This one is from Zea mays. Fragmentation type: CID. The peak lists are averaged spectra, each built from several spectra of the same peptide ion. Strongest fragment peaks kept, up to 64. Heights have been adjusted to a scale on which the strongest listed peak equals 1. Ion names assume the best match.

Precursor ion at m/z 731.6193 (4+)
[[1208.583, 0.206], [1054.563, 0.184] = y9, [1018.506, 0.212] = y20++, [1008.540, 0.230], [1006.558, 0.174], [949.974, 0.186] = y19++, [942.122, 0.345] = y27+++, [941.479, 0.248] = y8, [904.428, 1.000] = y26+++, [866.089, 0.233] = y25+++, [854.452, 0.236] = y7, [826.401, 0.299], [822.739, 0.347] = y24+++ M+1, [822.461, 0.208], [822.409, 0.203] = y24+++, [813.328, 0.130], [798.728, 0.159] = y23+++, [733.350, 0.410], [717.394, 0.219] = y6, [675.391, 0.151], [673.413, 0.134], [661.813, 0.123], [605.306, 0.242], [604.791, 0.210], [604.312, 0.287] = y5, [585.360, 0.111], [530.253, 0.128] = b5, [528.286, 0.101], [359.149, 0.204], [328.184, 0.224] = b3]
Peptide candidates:
* VLDMAMQVHGAAGVSSDTVLSHLWATAR | highly likely
PTMs: none | Chemical formula: C126H203N37O39S2 | Monoisotopic mass: 2922.4480 Da | Bond coverage: 12 of 27